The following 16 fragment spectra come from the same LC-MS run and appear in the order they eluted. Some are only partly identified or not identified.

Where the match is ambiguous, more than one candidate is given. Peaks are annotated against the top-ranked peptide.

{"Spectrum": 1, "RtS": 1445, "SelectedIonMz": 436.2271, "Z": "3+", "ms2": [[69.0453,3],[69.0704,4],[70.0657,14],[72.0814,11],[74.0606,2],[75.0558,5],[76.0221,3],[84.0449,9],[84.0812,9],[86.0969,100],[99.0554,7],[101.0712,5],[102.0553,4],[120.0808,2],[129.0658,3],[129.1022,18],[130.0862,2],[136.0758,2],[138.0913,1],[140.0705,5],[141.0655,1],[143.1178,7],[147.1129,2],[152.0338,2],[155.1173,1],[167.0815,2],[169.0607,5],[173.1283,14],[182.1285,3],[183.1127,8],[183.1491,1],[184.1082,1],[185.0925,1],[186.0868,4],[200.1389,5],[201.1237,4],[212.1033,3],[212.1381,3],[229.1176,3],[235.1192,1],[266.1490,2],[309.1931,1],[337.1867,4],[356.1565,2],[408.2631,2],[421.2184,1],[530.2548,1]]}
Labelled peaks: no assignments
Leading candidate: unknown

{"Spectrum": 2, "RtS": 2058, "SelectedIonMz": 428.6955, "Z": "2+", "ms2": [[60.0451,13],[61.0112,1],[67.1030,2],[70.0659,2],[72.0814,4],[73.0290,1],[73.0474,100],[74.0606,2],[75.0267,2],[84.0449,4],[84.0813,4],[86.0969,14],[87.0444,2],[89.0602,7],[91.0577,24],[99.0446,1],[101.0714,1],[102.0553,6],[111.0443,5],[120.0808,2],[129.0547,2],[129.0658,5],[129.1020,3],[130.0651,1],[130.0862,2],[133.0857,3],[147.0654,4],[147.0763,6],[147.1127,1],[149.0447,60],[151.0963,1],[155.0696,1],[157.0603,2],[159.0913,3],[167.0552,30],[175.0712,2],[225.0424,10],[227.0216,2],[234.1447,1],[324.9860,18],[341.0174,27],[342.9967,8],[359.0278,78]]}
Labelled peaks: no assignments
Leading candidate: not identified

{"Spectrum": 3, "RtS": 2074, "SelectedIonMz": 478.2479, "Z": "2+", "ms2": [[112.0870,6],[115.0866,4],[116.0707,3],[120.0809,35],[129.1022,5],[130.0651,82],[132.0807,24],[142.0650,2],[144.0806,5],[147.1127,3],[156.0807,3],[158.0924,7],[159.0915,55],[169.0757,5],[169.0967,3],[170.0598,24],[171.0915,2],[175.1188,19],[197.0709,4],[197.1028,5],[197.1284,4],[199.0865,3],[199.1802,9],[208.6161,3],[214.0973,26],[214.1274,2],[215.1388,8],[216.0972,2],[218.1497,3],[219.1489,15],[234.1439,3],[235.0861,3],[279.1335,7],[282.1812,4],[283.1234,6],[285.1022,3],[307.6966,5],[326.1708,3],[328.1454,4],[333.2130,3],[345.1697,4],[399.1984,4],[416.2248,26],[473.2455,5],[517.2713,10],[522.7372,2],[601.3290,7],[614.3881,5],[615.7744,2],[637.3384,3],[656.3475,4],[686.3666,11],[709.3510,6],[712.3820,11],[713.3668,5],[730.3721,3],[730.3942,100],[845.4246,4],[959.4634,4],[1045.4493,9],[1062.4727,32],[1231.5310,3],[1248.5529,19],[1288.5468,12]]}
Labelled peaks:
147.1127  y1 +K
218.1497  y2 +A
709.3510  y6
129.1022  y1-H2O
219.1489  a2
120.0809  imm F
Leading candidate: FVTNFEAK
Match confidence: very weak
Likely interfering peptide: WWCNDGRTPGSR (3+, m/z 478.88): y1 175.1188, y4 416.2248, y5 517.2713, y7 730.3942, y8 845.4246, y9 959.4634, y10 1062.4727, y11 1248.5529

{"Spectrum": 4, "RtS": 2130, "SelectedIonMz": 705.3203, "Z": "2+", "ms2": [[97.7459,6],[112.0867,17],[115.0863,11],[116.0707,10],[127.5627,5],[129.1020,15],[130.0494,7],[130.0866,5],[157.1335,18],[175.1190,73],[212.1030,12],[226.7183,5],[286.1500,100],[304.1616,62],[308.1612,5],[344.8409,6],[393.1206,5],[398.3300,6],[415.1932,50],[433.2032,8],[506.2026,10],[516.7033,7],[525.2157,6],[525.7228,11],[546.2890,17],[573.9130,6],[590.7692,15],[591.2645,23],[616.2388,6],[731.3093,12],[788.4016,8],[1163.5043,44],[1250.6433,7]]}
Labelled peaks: no assignments
Leading candidate: unassigned

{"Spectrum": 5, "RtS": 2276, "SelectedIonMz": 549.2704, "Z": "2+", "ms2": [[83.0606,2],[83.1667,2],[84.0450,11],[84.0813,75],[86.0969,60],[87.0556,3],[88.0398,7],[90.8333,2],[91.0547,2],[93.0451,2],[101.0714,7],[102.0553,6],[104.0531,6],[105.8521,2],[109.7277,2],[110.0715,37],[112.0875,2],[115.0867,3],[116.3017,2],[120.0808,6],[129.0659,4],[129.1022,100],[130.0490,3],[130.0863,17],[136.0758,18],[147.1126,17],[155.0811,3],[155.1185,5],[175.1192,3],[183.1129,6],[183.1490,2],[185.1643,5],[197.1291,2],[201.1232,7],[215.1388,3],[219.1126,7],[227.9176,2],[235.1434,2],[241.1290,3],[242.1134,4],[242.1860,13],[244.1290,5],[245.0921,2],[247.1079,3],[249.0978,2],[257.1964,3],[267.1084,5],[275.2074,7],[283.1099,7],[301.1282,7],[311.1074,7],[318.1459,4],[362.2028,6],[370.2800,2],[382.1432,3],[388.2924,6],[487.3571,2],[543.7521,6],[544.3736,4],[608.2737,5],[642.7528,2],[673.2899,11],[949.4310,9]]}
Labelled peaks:
147.1126  y1 +K
608.2737  y5
242.1860  b2 +KL
129.1022  y1-H2O
130.0863  y1-NH3
244.1290  y2-NH3
84.0450  imm E-H2O
84.0813  imm K-NH3
86.0969  imm L/I
87.0556  imm N
102.0553  imm E
104.0531  imm M
Leading candidate: KLTM(ox)AM(ox)ENK
Match confidence: weak
Likely interfering peptide: TREGNDLYHEMTDSGVIKK (4+, m/z 549.02): y2 275.2074, y3 388.2924, y4 487.3571, b6 673.2899, b8 949.4310

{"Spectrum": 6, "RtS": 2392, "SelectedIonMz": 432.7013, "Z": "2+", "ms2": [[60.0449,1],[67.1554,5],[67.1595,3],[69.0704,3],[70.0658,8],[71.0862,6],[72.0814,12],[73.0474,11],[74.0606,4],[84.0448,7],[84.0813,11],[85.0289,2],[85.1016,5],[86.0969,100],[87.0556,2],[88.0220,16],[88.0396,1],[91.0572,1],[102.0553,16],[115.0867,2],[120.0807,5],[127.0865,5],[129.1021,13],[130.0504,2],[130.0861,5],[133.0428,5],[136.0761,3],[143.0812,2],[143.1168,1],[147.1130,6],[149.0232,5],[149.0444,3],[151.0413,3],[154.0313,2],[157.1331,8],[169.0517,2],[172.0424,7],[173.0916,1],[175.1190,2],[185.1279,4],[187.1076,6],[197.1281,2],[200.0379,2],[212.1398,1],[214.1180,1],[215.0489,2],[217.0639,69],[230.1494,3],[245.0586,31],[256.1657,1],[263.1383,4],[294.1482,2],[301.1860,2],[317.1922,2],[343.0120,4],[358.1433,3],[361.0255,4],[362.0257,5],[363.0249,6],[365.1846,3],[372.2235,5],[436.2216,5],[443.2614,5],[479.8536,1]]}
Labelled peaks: no assignments
Leading candidate: none found

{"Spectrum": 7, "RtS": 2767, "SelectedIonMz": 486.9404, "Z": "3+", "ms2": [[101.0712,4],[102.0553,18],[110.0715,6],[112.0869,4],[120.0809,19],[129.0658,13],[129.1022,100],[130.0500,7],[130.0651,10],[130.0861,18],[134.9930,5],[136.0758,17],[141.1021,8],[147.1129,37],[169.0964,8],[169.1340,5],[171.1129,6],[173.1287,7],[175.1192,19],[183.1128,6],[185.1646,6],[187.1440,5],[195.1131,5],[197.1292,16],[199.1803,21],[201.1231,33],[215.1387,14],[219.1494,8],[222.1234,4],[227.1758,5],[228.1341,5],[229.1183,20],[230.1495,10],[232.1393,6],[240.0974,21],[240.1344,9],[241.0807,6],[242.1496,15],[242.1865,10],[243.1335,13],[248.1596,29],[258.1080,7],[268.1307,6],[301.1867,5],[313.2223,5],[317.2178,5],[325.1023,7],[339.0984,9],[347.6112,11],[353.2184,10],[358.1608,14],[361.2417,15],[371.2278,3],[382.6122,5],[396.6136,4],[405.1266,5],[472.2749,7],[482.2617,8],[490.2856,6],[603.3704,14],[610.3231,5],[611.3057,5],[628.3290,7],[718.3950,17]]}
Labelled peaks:
147.1129  y1 +K
248.1596  y2 +T
361.2417  y3 +L
490.2856  y4 +E
603.3704  y5 +L
718.3950  y6 +D
242.1865  b2 +LK
371.2278  b3 +E
628.3290  b5 +QE
129.1022  y1-H2O
130.0861  y1-NH3
230.1495  y2-H2O
472.2749  y4-H2O
353.2184  b3-H2O
482.2617  b4-NH3
610.3231  b5-H2O
611.3057  b5-NH3
358.1608  int EID
101.0712  imm Q
102.0553  imm E
Leading candidate: LKEQEIDLELTK
Match confidence: very strong
PTMs: none
Calculated mass: 1457.7977 Da
Bonds covered: 9 of 11
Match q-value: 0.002
Stretches of unproven order: L1-K2, Q4-E5

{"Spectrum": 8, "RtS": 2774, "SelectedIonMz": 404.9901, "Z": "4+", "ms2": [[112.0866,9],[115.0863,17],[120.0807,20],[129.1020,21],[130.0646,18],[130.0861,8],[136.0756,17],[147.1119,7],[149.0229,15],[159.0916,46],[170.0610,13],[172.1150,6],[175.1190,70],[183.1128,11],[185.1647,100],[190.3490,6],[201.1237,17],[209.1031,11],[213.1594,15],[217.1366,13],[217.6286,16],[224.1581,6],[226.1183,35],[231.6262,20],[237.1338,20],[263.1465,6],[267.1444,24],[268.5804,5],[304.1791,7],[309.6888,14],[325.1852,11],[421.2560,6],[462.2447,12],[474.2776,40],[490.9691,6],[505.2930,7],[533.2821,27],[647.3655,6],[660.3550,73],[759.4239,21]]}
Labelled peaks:
175.1190  y1 +R
474.2776  y4 +GNK
660.3550  y5 +W
759.4239  y6 +V
213.1594  b2 +VL
185.1647  a2
209.1031  int HA
226.1183  int PQ
237.1338  int VH
325.1852  int PQV
421.2560  int VHAL
462.2447  int PQVH
533.2821  int PQVHA
112.0866  imm R-NH3
159.0916  imm W
Leading candidate: VLPQVHALVWGNKR
Match confidence: strong
PTMs: none
Calculated mass: 1615.9311 Da
Bonds covered: 5 of 13
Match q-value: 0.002
Stretches of unproven order: V1-L2, P3-L8, G11-K13

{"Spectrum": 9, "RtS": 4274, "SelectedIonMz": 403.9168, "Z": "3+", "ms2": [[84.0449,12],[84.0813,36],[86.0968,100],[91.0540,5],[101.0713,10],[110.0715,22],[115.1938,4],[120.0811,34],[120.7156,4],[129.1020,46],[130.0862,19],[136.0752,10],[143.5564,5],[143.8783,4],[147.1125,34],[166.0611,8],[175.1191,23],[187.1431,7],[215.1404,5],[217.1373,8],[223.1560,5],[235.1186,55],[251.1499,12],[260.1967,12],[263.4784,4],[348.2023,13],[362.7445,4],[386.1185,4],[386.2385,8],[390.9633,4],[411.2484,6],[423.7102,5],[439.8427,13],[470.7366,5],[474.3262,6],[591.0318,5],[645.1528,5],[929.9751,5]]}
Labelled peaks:
147.1125  y1 +K
260.1967  y2 +L
187.1431  y3++ +I
474.3262  y4 +T
348.2023  b3 +LPH
129.1020  y1-H2O
130.0862  y1-NH3
215.1404  int TI
223.1560  int HL-CO
235.1186  int PH
251.1499  int HL
84.0449  imm Q-NH3
84.0813  imm K-NH3
86.0968  imm L/I
101.0713  imm Q
110.0715  imm H
120.0811  imm F
Leading candidate: LPHLFQTILK
Match confidence: strong
PTMs: none
Calculated mass: 1208.7281 Da
Bonds covered: 5 of 9
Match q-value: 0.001
Stretches of unproven order: L1-H3, L4-Q6

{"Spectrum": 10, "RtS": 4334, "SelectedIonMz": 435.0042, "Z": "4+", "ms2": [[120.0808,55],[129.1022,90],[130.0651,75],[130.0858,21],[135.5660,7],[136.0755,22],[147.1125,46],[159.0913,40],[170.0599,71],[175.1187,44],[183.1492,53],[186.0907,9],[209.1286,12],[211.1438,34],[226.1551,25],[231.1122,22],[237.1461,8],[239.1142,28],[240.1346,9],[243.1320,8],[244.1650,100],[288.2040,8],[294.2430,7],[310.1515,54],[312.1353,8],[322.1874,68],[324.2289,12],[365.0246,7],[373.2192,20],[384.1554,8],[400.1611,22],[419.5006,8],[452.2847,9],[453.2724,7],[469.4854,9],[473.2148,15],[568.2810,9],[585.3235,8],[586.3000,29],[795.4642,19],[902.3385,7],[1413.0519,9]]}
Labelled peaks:
147.1125  y1 +K
244.1650  y2 +P
239.1142  b2 +TH
310.1515  b3 +A
473.2148  b4 +Y
586.3000  b5 +L
129.1022  y1-H2O
130.0858  y1-NH3
226.1551  y2-H2O
324.2289  int LLP
453.2724  int PLLE
136.0755  imm Y
Leading candidate: THAYLLPLLEKVDPK
Match confidence: strong
PTMs: none
Calculated mass: 1735.9873 Da
Bonds covered: 6 of 14
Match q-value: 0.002
Stretches of unproven order: T1-H2, L6-D13

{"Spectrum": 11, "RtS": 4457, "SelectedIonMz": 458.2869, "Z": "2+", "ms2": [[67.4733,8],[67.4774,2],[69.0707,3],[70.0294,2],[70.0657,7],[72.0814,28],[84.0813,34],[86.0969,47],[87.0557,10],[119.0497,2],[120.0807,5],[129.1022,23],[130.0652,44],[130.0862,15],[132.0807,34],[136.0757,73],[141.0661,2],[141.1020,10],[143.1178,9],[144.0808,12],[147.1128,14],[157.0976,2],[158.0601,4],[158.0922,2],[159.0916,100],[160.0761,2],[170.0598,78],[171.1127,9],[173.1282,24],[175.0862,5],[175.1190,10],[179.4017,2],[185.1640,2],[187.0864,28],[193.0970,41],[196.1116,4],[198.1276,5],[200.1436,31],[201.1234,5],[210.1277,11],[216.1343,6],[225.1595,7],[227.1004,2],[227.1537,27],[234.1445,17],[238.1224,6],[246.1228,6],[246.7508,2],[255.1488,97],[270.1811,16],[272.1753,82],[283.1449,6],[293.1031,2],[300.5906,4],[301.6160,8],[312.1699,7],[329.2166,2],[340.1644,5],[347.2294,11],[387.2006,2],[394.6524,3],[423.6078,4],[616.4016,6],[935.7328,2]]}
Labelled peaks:
147.1128  y1 +K
234.1445  y2 +S
347.2294  y3 +L
616.4016  y6 +GLV
129.1022  y1-H2O
130.0862  y1-NH3
216.1343  y2-H2O
329.2166  y3-H2O
272.1753  a2
270.1811  int GLV
72.0814  imm V
84.0813  imm K-NH3
86.0969  imm L/I
159.0916  imm W
Leading candidate: WIGLVLSK
Match confidence: moderate

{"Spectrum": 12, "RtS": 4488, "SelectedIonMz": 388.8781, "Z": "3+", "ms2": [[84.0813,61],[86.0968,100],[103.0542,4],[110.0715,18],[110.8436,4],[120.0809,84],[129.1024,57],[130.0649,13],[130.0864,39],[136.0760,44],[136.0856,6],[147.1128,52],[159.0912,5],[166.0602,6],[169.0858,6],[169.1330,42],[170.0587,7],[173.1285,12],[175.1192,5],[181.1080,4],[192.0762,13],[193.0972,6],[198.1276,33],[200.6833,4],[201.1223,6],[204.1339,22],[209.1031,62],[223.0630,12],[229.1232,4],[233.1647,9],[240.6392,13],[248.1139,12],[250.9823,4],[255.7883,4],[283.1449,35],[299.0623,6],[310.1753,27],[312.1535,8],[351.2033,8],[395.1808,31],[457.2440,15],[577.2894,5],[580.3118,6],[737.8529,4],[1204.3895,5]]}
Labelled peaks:
147.1128  y1 +K
310.1753  y2 +Y
457.2440  y3 +F
229.1232  y3++
209.1031  b2 +AH
395.1808  b3 +W
129.1024  y1-H2O
130.0864  y1-NH3
577.2894  b5-H2O
181.1080  a2
173.1285  int LS-CO
201.1223  int LS
84.0813  imm K-NH3
86.0968  imm L/I
110.0715  imm H
120.0809  imm F
136.0760  imm Y
159.0912  imm W
Leading candidate: AHWLSLFYK
Match confidence: moderate

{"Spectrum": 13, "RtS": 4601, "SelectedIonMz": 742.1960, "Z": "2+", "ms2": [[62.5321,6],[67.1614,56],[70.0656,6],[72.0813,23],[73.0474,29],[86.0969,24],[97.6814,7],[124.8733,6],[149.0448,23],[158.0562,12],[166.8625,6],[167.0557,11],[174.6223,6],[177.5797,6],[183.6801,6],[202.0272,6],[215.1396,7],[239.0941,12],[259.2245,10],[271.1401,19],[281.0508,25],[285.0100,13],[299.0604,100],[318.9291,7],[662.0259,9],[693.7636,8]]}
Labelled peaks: no assignments
Leading candidate: unidentified

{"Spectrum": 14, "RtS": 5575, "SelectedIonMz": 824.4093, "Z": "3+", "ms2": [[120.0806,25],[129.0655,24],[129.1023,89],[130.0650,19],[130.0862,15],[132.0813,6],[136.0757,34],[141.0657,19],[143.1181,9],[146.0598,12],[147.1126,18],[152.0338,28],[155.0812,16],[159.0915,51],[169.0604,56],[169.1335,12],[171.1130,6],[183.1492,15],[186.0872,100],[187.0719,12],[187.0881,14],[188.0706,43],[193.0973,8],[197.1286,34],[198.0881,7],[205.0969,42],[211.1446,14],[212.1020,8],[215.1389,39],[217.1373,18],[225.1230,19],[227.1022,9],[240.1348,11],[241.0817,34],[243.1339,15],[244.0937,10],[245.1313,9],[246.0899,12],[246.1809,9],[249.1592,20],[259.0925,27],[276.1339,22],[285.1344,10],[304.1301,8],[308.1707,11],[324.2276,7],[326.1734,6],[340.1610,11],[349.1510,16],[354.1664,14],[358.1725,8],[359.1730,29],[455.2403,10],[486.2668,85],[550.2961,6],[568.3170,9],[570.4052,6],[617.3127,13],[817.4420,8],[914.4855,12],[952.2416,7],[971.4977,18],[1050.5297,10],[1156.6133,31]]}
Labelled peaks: no assignments
Leading candidate: unknown

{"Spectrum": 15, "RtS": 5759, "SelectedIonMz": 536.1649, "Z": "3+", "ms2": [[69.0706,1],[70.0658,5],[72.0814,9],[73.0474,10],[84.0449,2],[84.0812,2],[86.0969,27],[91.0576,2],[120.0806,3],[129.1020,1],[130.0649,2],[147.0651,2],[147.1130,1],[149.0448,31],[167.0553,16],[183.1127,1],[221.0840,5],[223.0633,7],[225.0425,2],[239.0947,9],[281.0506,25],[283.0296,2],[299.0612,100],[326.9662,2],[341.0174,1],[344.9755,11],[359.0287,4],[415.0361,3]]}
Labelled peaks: no assignments
Leading candidate: no reliable match

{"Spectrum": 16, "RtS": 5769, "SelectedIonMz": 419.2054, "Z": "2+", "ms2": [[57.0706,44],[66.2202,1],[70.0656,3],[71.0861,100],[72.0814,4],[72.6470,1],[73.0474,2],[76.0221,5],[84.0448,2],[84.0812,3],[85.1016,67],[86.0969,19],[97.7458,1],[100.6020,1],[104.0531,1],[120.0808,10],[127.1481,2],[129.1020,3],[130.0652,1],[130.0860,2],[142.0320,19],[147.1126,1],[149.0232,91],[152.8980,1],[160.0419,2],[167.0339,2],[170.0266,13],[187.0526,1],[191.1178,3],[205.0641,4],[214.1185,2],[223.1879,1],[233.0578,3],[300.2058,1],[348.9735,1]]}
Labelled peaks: no assignments
Leading candidate: unassigned

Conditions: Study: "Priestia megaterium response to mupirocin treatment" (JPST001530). Sampled organism(s): Priestia megaterium NBRC 15308 = ATCC 14581. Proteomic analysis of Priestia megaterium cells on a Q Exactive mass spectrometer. Conditions of this sample: strain: NBRC 15308 (ATCC 14581). Digestion: trypsin. Spectra from Q Exactive.